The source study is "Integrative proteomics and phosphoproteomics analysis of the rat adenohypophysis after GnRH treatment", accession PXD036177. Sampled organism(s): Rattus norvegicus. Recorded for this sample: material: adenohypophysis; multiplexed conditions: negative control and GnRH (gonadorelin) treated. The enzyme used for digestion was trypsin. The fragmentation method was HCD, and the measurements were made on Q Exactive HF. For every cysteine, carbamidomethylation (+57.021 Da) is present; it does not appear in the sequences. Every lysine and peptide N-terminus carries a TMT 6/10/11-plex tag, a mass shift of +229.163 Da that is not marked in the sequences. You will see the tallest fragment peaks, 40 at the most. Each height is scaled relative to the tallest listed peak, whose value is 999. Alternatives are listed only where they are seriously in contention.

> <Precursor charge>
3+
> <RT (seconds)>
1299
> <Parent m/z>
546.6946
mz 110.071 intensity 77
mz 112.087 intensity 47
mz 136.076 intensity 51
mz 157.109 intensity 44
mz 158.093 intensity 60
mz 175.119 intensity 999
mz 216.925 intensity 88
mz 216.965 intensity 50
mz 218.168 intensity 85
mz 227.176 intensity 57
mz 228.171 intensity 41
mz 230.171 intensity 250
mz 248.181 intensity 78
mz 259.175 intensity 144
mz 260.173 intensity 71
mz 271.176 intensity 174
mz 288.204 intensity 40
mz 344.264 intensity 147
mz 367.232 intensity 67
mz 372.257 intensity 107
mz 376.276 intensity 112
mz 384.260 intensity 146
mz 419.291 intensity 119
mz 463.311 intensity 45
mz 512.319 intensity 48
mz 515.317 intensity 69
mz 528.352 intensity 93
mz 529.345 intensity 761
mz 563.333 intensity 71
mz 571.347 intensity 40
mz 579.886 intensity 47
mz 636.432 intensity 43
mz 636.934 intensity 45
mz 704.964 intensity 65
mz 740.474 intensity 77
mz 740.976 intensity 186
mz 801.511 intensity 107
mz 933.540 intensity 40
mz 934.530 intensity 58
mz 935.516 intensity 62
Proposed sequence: HLKPLQSK
Match probability: 90%
Modifications: only the fixed ones | Theoretical neutral mass: 1637.0597 Da | Cleavages seen: 5 of 7 | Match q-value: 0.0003 | Species: Rattus norvegicus | Measured neutral mass: 1637.062 Da | Residues the ladder does not order: P4-Q6
Fragment matches: immonium H 110.071, whole tag 230.171, b1 367.232, y1 376.276, b3(2+) 419.291, y2 463.311, y6(2+) 579.886, y7(2+) 636.432, y7(2+) isotope 636.934, y5 801.511